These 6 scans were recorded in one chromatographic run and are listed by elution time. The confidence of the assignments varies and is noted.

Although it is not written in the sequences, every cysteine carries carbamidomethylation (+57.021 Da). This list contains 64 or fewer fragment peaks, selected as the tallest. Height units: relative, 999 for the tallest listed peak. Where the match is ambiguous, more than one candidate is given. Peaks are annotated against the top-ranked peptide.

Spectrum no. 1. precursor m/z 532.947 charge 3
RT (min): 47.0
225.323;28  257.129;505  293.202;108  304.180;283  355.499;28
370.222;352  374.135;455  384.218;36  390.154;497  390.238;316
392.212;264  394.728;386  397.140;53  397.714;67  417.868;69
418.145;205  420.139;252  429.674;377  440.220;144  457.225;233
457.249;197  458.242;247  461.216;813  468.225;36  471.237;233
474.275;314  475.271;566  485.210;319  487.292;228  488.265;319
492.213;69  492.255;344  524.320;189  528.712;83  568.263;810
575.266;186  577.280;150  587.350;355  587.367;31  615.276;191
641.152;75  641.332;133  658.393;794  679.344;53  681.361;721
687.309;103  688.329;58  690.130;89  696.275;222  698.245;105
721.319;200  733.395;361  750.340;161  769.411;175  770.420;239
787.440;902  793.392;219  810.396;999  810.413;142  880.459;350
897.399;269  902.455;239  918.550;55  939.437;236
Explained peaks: y4-NH3 at 457.25, b8-H2O(2+) at 461.22, y4 at 474.28, b5 at 568.26, y5 at 587.35, y6 at 658.39, b6 at 681.36, y7-H2O at 769.41, y7 at 787.44, b7 at 810.40, b8 at 939.44
Rank 1: N(-17.03)KLNDLEEALQQAK
Estimated confidence: very low
Other contenders: NKLN(-17.03)DLEEALQQAK - very low
Positional isomers that this scan does not fully resolve.

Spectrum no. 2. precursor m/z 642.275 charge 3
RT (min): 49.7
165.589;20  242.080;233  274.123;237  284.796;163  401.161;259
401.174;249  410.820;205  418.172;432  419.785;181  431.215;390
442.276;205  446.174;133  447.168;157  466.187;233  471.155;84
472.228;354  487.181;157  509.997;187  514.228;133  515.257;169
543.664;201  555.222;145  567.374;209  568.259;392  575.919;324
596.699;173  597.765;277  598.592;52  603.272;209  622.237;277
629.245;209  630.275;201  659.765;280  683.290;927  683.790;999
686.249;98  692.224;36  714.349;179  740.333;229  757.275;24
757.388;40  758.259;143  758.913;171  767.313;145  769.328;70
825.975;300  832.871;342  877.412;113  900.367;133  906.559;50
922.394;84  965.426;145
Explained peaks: none
Rank 1: no confident match

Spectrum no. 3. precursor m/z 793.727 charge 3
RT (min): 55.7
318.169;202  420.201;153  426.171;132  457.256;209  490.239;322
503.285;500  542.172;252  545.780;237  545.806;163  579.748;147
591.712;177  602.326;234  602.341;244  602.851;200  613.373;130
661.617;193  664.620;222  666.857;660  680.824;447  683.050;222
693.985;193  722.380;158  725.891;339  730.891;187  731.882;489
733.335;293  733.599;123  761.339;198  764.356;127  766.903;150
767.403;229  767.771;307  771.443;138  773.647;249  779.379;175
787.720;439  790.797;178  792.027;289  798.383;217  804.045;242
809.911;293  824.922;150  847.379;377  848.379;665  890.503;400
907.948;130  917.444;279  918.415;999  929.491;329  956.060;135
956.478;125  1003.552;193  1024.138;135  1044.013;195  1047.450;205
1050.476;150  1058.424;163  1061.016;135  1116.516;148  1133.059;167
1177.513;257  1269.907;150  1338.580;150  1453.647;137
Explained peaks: y4 at 503.29, y10-H2O(2+) at 579.75, b11(2+) at 602.34, b12(2+) at 666.86, y12(2+) at 680.82, b13-H2O(2+) at 722.38, y6 at 733.34, b14(2+) at 766.90, b14(2+) 13C at 767.40, precursor-H2O(3+) at 787.72, y7 at 847.38, b8 at 890.50, y8 at 918.42, y9 at 1047.45
Rank 1: LASYLDKVQ(+0.98)ALEEANN(+0.98)DLENK
Estimated confidence: low
Other contenders: LASYLDKVQALEEANN(+0.98)DLENK with an M+1 precursor - very low; LASYLDKVQ(+0.98)ALEEANNDLEN(+0.98)K - very low

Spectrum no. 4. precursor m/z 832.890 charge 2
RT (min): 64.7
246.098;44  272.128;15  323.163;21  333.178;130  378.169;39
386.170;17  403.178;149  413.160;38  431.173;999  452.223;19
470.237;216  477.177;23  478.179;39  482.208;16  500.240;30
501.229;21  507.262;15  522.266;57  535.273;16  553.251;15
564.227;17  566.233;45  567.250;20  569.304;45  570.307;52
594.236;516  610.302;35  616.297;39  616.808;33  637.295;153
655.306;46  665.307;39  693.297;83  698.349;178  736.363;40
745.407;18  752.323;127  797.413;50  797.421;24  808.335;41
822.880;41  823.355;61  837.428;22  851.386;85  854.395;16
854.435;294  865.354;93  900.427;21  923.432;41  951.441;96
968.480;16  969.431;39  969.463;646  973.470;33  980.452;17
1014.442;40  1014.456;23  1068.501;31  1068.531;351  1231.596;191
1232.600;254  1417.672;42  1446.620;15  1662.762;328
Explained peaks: b8 at 569.30, b8 13C at 570.31, b9 at 698.35, b10 at 797.41, y9 at 808.34, b11 at 854.44, y10 at 865.35
Rank 1: AAAAAAAAEVGSGCGGGASR with an M+3 precursor
Estimated confidence: very low

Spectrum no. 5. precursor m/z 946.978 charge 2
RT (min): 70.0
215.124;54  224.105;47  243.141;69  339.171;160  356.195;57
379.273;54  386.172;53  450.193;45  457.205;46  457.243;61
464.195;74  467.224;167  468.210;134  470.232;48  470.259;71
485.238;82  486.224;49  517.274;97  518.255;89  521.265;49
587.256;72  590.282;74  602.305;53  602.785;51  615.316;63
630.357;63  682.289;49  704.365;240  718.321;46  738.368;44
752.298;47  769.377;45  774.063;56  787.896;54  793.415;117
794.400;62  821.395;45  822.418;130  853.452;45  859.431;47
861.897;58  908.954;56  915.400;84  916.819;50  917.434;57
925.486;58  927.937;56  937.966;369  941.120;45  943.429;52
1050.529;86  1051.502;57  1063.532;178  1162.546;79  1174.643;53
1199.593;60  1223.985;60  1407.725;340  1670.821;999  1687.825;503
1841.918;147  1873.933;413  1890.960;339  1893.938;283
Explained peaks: b3-NH3 at 339.17, b3 at 356.20, a4 at 457.24, b4-H2O at 467.22, b4-NH3 at 468.21, b4 at 485.24, y4 at 517.27, y9-H2O(2+) at 590.28, int PLFEQ at 615.32, y5 at 630.36, y11(2+) at 704.37, y6 at 793.42, precursor-NH3(2+) at 937.97, y8 at 1050.53, y11 at 1407.73
Rank 1: QNLEPLFEQYINN(+0.98)LR with an M+1 precursor
Estimated confidence: medium

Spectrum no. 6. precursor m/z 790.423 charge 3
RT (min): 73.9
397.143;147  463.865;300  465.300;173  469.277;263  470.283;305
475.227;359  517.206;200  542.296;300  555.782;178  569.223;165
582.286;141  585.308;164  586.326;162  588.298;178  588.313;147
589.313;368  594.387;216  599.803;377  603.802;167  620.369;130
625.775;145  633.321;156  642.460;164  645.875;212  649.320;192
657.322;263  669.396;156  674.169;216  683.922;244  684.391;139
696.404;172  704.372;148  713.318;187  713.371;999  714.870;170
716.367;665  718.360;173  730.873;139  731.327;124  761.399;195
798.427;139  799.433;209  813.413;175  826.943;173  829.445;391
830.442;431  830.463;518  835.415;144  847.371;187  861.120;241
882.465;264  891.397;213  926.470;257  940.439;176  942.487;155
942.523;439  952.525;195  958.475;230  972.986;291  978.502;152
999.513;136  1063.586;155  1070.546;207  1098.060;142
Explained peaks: b4 at 469.28, y4 at 475.23, y5 at 588.31, y5 13C at 589.31, b6 at 696.40, y6 at 716.37, y7 at 829.45, y7 13C at 830.44, y8 at 942.52, y19(2+) at 1063.59
Rank 1: NQILNLTTDNAN(+0.98)ILLQIDNAR with an M+1 precursor
Estimated confidence: medium

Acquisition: The biological source of the sample is Chlamydomonas reinhardtii. Digested with trypsin. Run on Q Exactive.